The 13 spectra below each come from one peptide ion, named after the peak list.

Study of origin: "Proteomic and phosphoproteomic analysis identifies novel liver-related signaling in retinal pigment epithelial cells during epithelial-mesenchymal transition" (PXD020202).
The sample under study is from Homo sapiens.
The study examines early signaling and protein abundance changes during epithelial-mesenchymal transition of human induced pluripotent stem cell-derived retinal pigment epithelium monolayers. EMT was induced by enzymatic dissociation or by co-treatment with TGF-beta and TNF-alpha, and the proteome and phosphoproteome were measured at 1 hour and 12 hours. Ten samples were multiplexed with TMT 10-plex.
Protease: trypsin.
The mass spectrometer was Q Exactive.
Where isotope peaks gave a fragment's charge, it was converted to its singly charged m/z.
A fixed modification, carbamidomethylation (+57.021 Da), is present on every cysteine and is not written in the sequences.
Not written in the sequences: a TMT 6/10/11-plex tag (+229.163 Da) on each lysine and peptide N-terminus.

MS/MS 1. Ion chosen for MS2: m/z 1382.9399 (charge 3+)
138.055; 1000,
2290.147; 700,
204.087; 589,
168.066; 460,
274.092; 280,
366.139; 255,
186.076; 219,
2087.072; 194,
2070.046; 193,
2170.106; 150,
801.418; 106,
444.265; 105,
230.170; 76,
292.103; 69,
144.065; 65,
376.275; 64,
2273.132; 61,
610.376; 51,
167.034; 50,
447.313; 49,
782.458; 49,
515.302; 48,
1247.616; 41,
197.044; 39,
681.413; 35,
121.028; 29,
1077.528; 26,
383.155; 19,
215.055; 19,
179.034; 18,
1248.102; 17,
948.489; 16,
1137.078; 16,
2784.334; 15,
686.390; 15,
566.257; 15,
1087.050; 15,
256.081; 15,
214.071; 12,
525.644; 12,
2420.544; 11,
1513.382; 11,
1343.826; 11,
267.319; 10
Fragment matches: 138.055 HexNAc fragment, 2290.147 Y1, 204.087 HexNAc, 168.066 HexNAc-2H2O, 274.092 NeuAc-H2O, 366.139 HexHexNAc, 186.076 HexNAc-H2O, 2087.072 Y0, 801.418 b5, 444.265 b2, 230.170 tag ion, 292.103 NeuAc, 144.065 HexNAc fragment, 376.275 y1, 610.376 y3, 447.313 y2, 782.458 y5, 681.413 y4, 1077.528 b7, 948.489 b6, 686.390 b4
Sequence: VDLEDFENNTAYAK with an N-glycan of about 2060 Da, composition not settled [highly likely]

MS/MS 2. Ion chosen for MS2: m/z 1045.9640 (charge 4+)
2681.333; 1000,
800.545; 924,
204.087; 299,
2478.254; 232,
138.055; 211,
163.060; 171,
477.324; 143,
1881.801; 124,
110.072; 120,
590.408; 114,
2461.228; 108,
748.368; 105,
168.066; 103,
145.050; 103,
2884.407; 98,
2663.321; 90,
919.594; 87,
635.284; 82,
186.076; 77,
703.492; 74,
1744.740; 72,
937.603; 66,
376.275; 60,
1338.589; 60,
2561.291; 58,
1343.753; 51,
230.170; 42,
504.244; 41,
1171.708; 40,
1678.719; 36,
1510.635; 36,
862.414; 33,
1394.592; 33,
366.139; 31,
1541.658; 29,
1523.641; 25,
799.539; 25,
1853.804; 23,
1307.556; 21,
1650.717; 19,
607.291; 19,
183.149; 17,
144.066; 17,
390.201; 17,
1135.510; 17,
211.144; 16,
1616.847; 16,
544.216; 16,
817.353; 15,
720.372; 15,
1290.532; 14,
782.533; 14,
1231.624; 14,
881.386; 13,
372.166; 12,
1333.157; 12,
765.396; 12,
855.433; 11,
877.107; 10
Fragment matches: 2681.333 Y1, 800.545 y5, 204.087 HexNAc, 2478.254 Y0, 138.055 HexNAc fragment, 477.324 y2, 110.072 imm(H), 590.408 y3, 748.368 b4, 168.066 HexNAc-2H2O, 2884.407 Y2, 919.594 y6-H2O, 635.284 b3, 186.076 HexNAc-H2O, 703.492 y4, 937.603 y6, 376.275 y1, 1343.753 y10, 230.170 tag ion, 504.244 b2, 1171.708 y8, 1678.719 b13, 862.414 b5, 1394.592 b11, 366.139 HexHexNAc, 1541.658 b12, 1523.641 b12-H2O, 1307.556 b10, 1650.717 a13, 607.291 a3, 183.149 int PL-CO, 144.066 HexNAc fragment, 390.201 b1, 1135.510 b8, 211.144 int PL, 1616.847 y13, 720.372 a4, 1290.532 b10-NH3, 782.533 y5-H2O, 372.166 int SFH
Sequence: CNMIN[+1702.5813]GTDGDSFHPLITK [highly likely]
Mods: an N-glycan of composition HexNAc2Hex8 on N5 | Chemical formula: C165[13C]8H280N28[15N]2O83S2 | Cleavages seen: 14 of 17 | Species: Homo sapiens

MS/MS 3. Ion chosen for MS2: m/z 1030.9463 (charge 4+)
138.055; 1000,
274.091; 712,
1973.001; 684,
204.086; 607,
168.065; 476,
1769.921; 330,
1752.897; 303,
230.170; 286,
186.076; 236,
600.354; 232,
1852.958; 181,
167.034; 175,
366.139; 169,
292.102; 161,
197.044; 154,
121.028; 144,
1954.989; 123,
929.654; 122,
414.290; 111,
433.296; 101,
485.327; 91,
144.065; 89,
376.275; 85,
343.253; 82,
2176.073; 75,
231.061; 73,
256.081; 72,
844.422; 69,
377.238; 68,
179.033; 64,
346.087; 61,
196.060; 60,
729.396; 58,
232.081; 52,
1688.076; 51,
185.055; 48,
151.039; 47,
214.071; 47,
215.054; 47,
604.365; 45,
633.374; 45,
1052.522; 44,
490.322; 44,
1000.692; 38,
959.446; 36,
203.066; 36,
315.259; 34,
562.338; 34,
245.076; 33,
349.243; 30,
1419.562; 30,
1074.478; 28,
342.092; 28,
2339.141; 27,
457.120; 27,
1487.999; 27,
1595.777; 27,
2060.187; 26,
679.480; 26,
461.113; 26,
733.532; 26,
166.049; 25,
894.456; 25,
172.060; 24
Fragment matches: 138.055 HexNAc fragment, 274.091 NeuAc-H2O, 1973.001 Y1, 204.086 HexNAc, 168.065 HexNAc-2H2O, 1769.921 Y0, 230.170 tag ion, 186.076 HexNAc-H2O, 366.139 HexHexNAc, 292.102 NeuAc, 433.296 y2, 144.065 HexNAc fragment, 376.275 y1, 2176.073 Y2, 377.238 b1, 604.365 b3, 633.374 y4, 1052.522 y8, 490.322 b2, 562.338 y3, 349.243 a1, 894.456 y6
Sequence: FLNNGTCTAEGK carrying about 2351 Da of N-glycan of unsettled composition [highly likely]

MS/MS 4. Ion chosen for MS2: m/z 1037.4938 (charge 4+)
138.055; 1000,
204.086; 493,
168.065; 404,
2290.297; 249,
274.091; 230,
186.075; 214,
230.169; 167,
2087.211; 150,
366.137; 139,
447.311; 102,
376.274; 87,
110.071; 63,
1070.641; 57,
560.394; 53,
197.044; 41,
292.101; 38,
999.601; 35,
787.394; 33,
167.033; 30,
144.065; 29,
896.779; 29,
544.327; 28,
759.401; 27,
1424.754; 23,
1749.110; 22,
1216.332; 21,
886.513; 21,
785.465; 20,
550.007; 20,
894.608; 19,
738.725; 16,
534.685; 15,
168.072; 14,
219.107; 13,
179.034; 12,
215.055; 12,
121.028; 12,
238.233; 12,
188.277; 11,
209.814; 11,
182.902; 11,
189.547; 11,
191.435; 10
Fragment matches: 138.055 HexNAc fragment, 204.086 HexNAc, 168.065 HexNAc-2H2O, 2290.297 Y1, 274.091 NeuAc-H2O, 186.075 HexNAc-H2O, 230.169 tag ion, 2087.211 Y0, 366.137 HexHexNAc, 447.311 y2, 376.274 y1, 1070.641 b8, 560.394 y3, 292.101 NeuAc, 999.601 b7, 144.065 HexNAc fragment, 544.327 b3, 886.513 b6, 785.465 b5
Sequence: VQSLQTLAANNSALAK, glycosylated (about 2060 Da of glycan, composition uncertain) [highly likely]

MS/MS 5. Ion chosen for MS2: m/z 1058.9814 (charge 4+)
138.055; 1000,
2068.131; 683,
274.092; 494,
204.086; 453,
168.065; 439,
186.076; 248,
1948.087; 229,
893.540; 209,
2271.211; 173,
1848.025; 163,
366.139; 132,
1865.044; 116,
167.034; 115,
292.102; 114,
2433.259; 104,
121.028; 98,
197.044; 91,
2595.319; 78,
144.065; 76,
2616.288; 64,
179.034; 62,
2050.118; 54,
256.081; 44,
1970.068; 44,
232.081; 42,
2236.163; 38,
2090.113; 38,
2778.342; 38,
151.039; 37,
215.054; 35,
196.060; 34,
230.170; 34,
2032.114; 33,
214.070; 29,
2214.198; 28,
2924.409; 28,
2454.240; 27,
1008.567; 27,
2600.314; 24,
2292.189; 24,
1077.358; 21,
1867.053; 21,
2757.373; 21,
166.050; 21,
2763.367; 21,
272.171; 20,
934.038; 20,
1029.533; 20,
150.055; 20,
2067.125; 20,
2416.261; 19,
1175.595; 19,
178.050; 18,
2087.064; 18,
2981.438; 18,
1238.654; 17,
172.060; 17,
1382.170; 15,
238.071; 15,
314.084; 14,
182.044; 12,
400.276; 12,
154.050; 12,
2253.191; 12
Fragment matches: 138.055 HexNAc fragment, 2068.131 Y1, 274.092 NeuAc-H2O, 204.086 HexNAc, 168.065 HexNAc-2H2O, 186.076 HexNAc-H2O, 893.540 y5, 2271.211 Y2, 366.139 HexHexNAc, 1865.044 Y0, 292.102 NeuAc, 2433.259 Y3, 2595.319 Y4, 144.065 HexNAc fragment, 230.170 tag ion, 2214.198 Y1+Fuc, 1008.567 y6, 2757.373 Y5, 272.171 y2, 1238.654 y8, 400.276 b2
Sequence: GLNLTEDTYKPR plus an N-glycan near 2368 Da; its composition is open [highly likely]

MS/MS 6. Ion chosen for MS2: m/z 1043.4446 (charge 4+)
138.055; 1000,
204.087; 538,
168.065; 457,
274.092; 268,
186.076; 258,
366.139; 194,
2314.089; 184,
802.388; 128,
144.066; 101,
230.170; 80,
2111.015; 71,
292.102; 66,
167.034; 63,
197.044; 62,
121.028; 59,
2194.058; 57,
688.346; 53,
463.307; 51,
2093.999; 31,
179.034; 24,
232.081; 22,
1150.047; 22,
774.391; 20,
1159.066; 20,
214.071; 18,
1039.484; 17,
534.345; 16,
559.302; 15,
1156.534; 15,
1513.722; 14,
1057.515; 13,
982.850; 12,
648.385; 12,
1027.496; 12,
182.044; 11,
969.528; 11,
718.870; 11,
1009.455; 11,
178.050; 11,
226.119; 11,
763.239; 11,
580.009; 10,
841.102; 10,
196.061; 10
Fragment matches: 138.055 HexNAc fragment, 204.087 HexNAc, 168.065 HexNAc-2H2O, 274.092 NeuAc-H2O, 186.076 HexNAc-H2O, 366.139 HexHexNAc, 2314.089 Y1, 802.388 b5, 144.066 HexNAc fragment, 230.170 tag ion, 2111.015 Y0, 292.102 NeuAc, 688.346 b4, 463.307 y2, 774.391 a5, 534.345 y3, 559.302 b3, 1156.534 b8, 648.385 y4, 1027.496 b7, 226.119 int PQ
Sequence: NTNENPQECFNASK with an N-glycan of about 2060 Da, composition not settled [highly likely]

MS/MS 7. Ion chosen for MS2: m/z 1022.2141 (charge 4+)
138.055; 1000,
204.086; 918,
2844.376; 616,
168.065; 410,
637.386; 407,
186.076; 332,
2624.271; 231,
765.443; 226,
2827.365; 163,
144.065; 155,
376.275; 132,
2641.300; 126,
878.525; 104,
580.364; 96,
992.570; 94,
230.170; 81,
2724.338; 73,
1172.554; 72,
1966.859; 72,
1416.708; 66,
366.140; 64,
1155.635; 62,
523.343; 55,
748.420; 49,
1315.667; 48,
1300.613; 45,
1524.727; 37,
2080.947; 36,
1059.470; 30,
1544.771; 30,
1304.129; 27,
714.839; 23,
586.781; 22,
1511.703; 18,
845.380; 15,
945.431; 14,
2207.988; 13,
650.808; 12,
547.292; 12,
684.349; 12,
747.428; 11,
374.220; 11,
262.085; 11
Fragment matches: 138.055 HexNAc fragment, 204.086 HexNAc, 2844.376 Y1, 168.065 HexNAc-2H2O, 637.386 y4, 186.076 HexNAc-H2O, 765.443 y5, 144.065 HexNAc fragment, 376.275 y1, 2641.300 Y0, 878.525 y6, 580.364 y3, 992.570 y7, 230.170 tag ion, 1416.708 y10, 366.140 HexHexNAc, 1155.635 y8, 523.343 y2, 748.420 y5-NH3, 1315.667 y9, 1544.771 y11, 262.085 int TC
Sequence: NHTCNLQQTCYNLQGGFK with an N-glycan of about 1445 Da, composition not settled [highly likely]

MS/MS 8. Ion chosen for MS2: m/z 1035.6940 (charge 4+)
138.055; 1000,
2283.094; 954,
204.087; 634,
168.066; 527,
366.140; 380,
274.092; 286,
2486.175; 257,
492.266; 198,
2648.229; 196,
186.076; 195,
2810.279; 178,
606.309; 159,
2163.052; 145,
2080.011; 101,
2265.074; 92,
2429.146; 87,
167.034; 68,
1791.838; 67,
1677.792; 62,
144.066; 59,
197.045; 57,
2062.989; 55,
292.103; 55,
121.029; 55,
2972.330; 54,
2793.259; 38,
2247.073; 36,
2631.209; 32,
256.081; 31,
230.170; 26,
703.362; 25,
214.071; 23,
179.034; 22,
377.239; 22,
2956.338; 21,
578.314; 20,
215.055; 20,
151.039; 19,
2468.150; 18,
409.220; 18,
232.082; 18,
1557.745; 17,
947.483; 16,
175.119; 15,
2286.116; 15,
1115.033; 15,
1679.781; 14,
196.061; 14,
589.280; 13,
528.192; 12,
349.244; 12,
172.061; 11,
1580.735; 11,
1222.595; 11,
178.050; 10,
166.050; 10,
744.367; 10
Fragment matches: 138.055 HexNAc fragment, 2283.094 Y1, 204.087 HexNAc, 168.066 HexNAc-2H2O, 366.140 HexHexNAc, 274.092 NeuAc-H2O, 2486.175 Y2, 492.266 b2, 2648.229 Y3, 186.076 HexNAc-H2O, 2810.279 Y4, 606.309 b3, 2080.011 Y0, 2429.146 Y1+Fuc, 144.066 HexNAc fragment, 292.103 NeuAc, 2972.330 Y5, 230.170 tag ion, 703.362 b4, 377.239 b1, 578.314 a3, 409.220 y3, 947.483 b6, 175.119 y1, 589.280 b3-NH3, 528.192 Hex2HexNAc, 349.244 a1, 744.367 y6
Sequence: FDNPPFFQN[+2059.7349]STFSFR [highly likely]
Mods: an N-glycan of composition HexNAc4Hex5Fuc1NeuAc1 on N9 | Chemical formula: C175[13C]4H264N27[15N]O83 | Cleavages seen: 8 of 14 | Species: Homo sapiens

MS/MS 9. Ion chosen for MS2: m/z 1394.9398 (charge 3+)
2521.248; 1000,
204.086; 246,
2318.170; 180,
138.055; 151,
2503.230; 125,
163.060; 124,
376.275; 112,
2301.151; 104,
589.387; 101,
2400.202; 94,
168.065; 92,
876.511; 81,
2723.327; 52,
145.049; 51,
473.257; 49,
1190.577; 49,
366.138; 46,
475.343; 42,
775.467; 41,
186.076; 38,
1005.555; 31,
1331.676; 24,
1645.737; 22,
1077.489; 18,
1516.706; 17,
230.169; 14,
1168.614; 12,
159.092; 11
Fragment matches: 2521.248 Y1, 204.086 HexNAc, 2318.170 Y0, 138.055 HexNAc fragment, 376.275 y1, 589.387 y3, 168.065 HexNAc-2H2O, 876.511 y5, 473.257 b2, 366.138 HexHexNAc, 475.343 y2, 775.467 y4, 186.076 HexNAc-H2O, 1005.555 y6, 1331.676 y8, 230.169 tag ion, 1168.614 y7, 159.092 imm(W)
Sequence: QDN[+1864.6342]ETGIYYETWNVK [highly likely]
Mods: an N-glycan of composition HexNAc2Hex9 on N3 | Chemical formula: C169[13C]8H274N24[15N]2O88 | Cleavages seen: 9 of 14 | Species: Homo sapiens

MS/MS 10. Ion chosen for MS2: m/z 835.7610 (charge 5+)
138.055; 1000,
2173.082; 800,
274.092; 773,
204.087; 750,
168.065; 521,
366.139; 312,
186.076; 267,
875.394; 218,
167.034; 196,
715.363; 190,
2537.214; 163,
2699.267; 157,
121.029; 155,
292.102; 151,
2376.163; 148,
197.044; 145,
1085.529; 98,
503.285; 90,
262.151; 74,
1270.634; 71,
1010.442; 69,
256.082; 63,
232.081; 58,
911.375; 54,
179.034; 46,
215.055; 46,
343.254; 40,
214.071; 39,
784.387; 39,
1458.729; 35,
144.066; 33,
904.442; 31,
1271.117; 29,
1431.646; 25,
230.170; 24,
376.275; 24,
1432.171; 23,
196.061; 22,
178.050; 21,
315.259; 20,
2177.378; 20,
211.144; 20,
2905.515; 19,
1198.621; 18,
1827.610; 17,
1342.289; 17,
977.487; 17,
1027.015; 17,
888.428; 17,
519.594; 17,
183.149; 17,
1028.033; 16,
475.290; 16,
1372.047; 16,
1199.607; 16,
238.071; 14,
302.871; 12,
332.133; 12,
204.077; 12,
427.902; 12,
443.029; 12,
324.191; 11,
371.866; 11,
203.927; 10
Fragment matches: 138.055 HexNAc fragment, 2173.082 Y1, 274.092 NeuAc-H2O, 204.087 HexNAc, 168.065 HexNAc-2H2O, 366.139 HexHexNAc, 186.076 HexNAc-H2O, 875.394 b5, 715.363 b4, 292.102 NeuAc, 2376.163 Y2, 1085.529 b7, 503.285 b2, 262.151 y2, 343.254 b1, 144.066 HexNAc fragment, 230.170 tag ion, 315.259 a1, 211.144 int PL, 1198.621 b8, 183.149 int PL-CO, 475.290 a2
Sequence: LCPDCPLLAPLN[+2204.7724]DSR [highly likely]
Mods: an N-glycan of composition HexNAc4Hex5NeuAc2 on N12 | Chemical formula: C165[13C]4H277N28[15N]O87S2 | Cleavages seen: 7 of 14 | Species: Bos taurus

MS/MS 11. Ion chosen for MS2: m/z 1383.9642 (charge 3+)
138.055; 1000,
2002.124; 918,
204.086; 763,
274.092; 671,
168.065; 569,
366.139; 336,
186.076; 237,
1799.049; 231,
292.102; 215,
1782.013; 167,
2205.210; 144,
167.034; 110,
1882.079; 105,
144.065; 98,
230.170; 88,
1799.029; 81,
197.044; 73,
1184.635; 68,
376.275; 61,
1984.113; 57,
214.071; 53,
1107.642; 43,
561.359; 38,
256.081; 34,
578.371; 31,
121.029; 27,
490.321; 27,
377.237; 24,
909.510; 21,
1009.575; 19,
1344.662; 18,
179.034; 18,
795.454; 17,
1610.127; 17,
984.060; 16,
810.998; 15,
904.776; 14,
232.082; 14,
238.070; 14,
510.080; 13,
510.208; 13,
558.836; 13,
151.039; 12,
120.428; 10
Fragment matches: 138.055 HexNAc fragment, 2002.124 Y1, 204.086 HexNAc, 168.065 HexNAc-2H2O, 366.139 HexHexNAc, 186.076 HexNAc-H2O, 1799.049 Y0, 2205.210 Y2, 144.065 HexNAc fragment, 230.170 tag ion, 376.275 y1, 1107.642 b8, 561.359 b3, 578.371 y3, 490.321 b2, 377.237 b1, 909.510 b6, 795.454 b5
Sequence: FIASFNVVNTTK carrying about 2351 Da of N-glycan of unsettled composition [highly likely]

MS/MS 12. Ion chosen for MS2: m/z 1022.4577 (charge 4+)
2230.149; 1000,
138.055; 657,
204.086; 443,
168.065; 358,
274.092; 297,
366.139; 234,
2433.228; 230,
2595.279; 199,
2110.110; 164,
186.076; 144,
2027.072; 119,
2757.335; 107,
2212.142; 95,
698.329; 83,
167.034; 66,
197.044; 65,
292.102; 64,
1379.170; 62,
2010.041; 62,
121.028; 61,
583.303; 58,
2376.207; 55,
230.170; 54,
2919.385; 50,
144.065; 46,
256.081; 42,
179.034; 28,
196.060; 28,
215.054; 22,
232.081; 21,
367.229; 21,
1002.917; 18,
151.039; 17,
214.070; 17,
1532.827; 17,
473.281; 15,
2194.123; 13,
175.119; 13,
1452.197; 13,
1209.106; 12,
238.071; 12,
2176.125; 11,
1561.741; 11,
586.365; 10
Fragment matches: 2230.149 Y1, 138.055 HexNAc fragment, 204.086 HexNAc, 168.065 HexNAc-2H2O, 274.092 NeuAc-H2O, 366.139 HexHexNAc, 2433.228 Y2, 2595.279 Y3, 186.076 HexNAc-H2O, 2027.072 Y0, 2757.335 Y4, 698.329 b4, 292.102 NeuAc, 1379.170 Y4²⁺, 583.303 b3, 2376.207 Y1+Fuc, 230.170 tag ion, 2919.385 Y5, 144.065 HexNAc fragment, 367.229 b1, 473.281 y4, 175.119 y1, 586.365 y5
Sequence: HTDDLTSLN[+2059.7349]NTLANIR [highly likely]
Mods: an N-glycan of composition HexNAc4Hex5Fuc1NeuAc1 on N9 | Chemical formula: C161[13C]4H273N30[15N]O87 | Cleavages seen: 6 of 15 | Species: Homo sapiens

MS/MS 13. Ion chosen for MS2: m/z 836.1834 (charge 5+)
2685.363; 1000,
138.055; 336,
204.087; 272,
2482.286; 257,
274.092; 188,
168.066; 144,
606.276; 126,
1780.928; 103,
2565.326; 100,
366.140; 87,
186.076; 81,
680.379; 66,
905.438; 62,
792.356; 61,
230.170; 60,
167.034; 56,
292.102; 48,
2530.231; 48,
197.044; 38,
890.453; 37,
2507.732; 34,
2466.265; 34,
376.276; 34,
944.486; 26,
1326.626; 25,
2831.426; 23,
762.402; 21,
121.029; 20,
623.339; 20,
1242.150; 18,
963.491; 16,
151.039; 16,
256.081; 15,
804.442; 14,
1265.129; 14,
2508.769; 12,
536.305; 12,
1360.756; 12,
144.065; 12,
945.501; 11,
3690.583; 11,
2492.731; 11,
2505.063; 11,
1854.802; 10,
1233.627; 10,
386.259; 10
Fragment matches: 2685.363 Y1, 138.055 HexNAc fragment, 204.087 HexNAc, 2482.286 Y0, 274.092 NeuAc-H2O, 168.066 HexNAc-2H2O, 606.276 b3, 366.140 HexHexNAc, 186.076 HexNAc-H2O, 680.379 b7²⁺, 905.438 b5, 792.356 b4, 230.170 tag ion, 292.102 NeuAc, 376.276 y1, 944.486 Y1+Fuc³⁺, 2831.426 Y1+Fuc, 623.339 y3, 963.491 Y2³⁺, 536.305 y2, 144.065 HexNAc fragment
Sequence: TCDWLPKPN[+1694.6027]MSASCK [highly likely]
Mods: an N-glycan of composition HexNAc3Hex4Fuc1NeuAc1 on N9 | Chemical formula: C164[13C]12H285N28[15N]3O77S3 | Cleavages seen: 7 of 14 | Species: Homo sapiens